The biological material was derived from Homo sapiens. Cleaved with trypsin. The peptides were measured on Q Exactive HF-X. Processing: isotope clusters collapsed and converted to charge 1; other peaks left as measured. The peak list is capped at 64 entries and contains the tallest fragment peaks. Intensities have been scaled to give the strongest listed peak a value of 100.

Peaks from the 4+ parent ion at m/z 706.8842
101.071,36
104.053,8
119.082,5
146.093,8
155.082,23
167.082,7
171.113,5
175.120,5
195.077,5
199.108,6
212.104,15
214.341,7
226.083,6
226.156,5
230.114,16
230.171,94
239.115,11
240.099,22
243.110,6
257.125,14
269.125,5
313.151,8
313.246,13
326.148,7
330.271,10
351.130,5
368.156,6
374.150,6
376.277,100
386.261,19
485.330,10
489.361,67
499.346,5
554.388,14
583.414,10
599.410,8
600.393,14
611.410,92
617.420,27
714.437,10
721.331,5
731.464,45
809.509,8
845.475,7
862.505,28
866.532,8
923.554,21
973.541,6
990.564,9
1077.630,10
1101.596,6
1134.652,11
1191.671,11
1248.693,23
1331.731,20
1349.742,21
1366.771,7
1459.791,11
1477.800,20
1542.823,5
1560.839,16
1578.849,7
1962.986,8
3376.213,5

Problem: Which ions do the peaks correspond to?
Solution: 376.277 y_1+ +K(+229.16); 489.361 y_2+ +L; 617.420 y_3+ +Q; 731.464 y_4+ +N; 862.505 y_5+ +M; 990.564 y_6+ +Q; 155.082 b_2+ +GP; 611.410 b_4+ +VK(+229.16); 809.509 b_6+ +PT; 866.532 b_7+ +G; 923.554 b_8+ +G; 1077.630 b_10+ +PG; 1134.652 b_11+ +G; 1191.671 b_12+ +G; 1248.693 b_13+ +G; 1349.742 b_14+ +T; 1477.800 b_15+ +Q; 1578.849 b_16+ +T; 599.410 y_3-H2O+; 600.393 y_3-NH3+; 714.437 y_4-NH3+; 845.475 y_5-NH3+; 973.541 y_6-NH3+; 1101.596 y_7-NH3+; 1331.731 b_14-H2O+; 1459.791 b_15-H2O+; 1560.839 b_16-H2O+; 226.156 a_3+; 583.414 a_4+; 171.113 int. PT-CO; 199.108 int. PT; 212.104 int. GGP; 230.114 int. TQ; 243.110 int. NQ; 257.125 int. QQ; 269.125 int. GGPG; 313.151 int. PTGG; 326.148 int. PGGGG; 374.150 int. QMN; 554.388 int. PVK(+229.16); 101.071 Imm-Q; 104.053 Imm-M; 230.171 cleaved tag

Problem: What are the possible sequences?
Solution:
1) GPVK(+229.16)PTGGPGGGGTQTQQQMNQLK(+229.16) - secure, 99%

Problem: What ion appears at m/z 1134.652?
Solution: That peak, m/z 1134.652, is b_11+: the first 11 residues (GPVKPTGGPGG), charge 1+.

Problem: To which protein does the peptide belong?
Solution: Probable ATP-dependent RNA helicase DDX6 (DDX6, P26196), residues 23 to 46.

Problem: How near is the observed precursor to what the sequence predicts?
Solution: The error is +0.3 ppm relative to the theoretical m/z of 706.8840.

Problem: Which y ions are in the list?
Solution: y1, y2, y3, y4, y5 and y6.